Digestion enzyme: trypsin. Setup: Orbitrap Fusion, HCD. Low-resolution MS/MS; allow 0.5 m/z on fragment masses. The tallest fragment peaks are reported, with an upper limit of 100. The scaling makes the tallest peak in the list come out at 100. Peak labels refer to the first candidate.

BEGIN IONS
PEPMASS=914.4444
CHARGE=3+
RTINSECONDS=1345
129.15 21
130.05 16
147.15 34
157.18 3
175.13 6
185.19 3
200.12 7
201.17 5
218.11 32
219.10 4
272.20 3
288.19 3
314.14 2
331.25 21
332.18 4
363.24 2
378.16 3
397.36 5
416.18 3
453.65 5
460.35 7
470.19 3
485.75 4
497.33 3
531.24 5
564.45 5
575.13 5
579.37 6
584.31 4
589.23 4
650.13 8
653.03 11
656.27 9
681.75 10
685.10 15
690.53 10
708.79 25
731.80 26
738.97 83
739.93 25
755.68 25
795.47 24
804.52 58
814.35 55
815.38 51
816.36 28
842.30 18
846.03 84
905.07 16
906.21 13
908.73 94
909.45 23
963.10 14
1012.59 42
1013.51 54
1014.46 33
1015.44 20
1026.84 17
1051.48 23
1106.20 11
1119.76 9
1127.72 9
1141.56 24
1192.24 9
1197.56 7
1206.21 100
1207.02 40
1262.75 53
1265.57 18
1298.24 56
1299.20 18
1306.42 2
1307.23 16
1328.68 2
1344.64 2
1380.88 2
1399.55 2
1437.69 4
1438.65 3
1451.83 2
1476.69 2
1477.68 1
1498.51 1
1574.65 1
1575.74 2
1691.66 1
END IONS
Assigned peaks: 147.15 (y1) | 218.11 (y2) | 331.25 (y3) | 460.35 (y4) | 531.24 (y5) | 1051.48 (y10) | 1265.57 (y12) | 1437.69 (y14) | 1574.65 (y15) | 656.27 (b5) | 397.36 (b6^2) | 453.65 (b7^2) | 497.33 (b8^2) | 653.03 (b11^2) | 1476.69 (b13) | 738.97 (b13^2) | 1575.74 (b14) | 846.03 (b15^2) | 564.45 (b15^3) | 963.10 (b17^2) | 1026.84 (b18^2) | 685.10 (b18^3) | 708.79 (b19^3) | 1106.20 (b20^2) | 1141.56 (b21^2) | 1206.21 (b22^2) | 804.52 (b22^3) | 1262.75 (b23^2) | 842.30 (b23^3) | 1298.24 (b24^2) | 314.14 (y3-17) | 909.45 (y18-18^2) | 129.15 (a1 or y1-18) | 681.75 (b12^2 or y13-18^2) | 908.73 (p-18^3) | 1438.65 (y14 iso1) | 1477.68 (b13 iso1)
Top candidate: RK[Acetyl]AEEHISSSHGDVDYAQASAELAK (confidence 65%); or something else (confidence 35%)